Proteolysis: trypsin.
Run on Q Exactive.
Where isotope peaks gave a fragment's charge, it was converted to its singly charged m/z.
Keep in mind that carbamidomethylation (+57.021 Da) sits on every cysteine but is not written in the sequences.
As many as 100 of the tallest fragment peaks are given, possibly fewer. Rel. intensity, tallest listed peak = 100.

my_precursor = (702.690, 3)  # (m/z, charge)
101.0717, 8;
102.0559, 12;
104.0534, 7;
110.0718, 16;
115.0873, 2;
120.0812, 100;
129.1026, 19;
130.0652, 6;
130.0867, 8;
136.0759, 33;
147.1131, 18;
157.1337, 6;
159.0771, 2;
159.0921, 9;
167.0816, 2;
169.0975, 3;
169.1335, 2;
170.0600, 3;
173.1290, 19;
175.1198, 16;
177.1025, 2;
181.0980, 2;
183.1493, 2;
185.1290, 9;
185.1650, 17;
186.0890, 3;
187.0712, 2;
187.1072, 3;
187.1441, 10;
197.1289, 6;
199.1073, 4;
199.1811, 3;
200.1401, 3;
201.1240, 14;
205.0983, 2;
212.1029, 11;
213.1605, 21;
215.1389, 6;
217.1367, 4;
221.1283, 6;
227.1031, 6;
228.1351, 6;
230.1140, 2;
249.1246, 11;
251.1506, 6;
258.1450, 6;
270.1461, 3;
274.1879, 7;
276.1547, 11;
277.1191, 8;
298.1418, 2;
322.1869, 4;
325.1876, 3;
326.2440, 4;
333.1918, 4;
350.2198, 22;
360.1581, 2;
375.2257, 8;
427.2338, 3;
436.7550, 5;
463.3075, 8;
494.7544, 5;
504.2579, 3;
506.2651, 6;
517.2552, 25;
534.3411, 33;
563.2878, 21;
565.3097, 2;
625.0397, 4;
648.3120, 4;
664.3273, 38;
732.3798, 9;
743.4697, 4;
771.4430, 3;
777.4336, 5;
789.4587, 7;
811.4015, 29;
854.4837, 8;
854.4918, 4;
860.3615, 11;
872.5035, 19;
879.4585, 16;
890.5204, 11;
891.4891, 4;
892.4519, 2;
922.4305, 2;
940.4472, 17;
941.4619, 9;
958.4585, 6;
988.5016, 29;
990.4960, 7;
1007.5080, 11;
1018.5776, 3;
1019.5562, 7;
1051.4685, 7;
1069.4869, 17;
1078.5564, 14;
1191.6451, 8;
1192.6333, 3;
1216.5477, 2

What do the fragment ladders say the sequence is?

The precursor ion at m/z 702.690 carries charge 3+, so its neutral mass is 2105.048 Da.

y ladder (C-terminus first), start = water + proton (19.018):
y1 147.1131: +128.0953 = K
y2 276.1547: +129.0416 = E
y3 375.2257: +99.0710 = V
y4 506.2651: +131.0394 = M
y5 563.2878: +57.0227 = G
y6 664.3273: +101.0395 = T
y7 811.4015: +147.0742 = F
y8 940.4472: +129.0457 = E
y9 1069.4869: +129.0397 = E
y10 1216.5477: +147.0608 = F
Subtracting the last y ion from MH+: 889.51 = a stretch of undetermined residues

b series (read from the N-terminus; start 1.007, a proton):
b2 213.1605: +212.1532 = a gap that fits L/I + V (order open)
b3 350.2198: +137.0593 = H
b4 463.3075: +113.0877 = L/I
b5 534.3411: +71.0336 = A
b 789.4587: +255.1176 = a stretch of undetermined residues
b 890.5204: +101.0617 = T

Putting the steps together: {212.1532}HLA{255.1176}TFEEFTGMVEK. This is not a full sequence. L stands for leucine or isoleucine, which have the same mass.

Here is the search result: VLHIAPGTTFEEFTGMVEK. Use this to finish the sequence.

- VL: calculated 212.152, observed 212.1532
- PGT: calculated 255.122, observed 255.1176
Calculated mass 2105.050 Da; observed 2105.048 Da.

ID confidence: 99%
Peak labels: 102.06 = Imm-E, 104.05 = Imm-M, 110.07 = Imm-H, 120.08 = Imm-F, 129.10 = y1-H2O, 130.09 = y1-NH3, 147.11 = y1, 157.13 = internal IA-CO, 159.08 = internal GT, 169.10 = internal AP, 185.13 = internal IA, 185.17 = a2, 213.16 = b2, 221.13 = internal TF-CO, 249.12 = internal TF, 251.15 = internal LH, 258.15 = y2-H2O, 276.15 = y2, 277.12 = internal FE, 322.19 = internal HIA, 350.22 = b3, 360.16 = internal MVE, 375.23 = y3, 436.76 = b9-H2O²⁺, 463.31 = b4, 506.27 = y4, 534.34 = b5, 563.29 = y5, 664.33 = y6, 771.44 = b8-H2O, 789.46 = b8, 811.40 = y7, 872.50 = b9-H2O, 890.52 = b9, 922.43 = y8-H2O, 940.45 = y8, 1019.56 = b10-H2O, 1051.47 = y9-H2O, 1069.49 = y9, 1216.55 = y10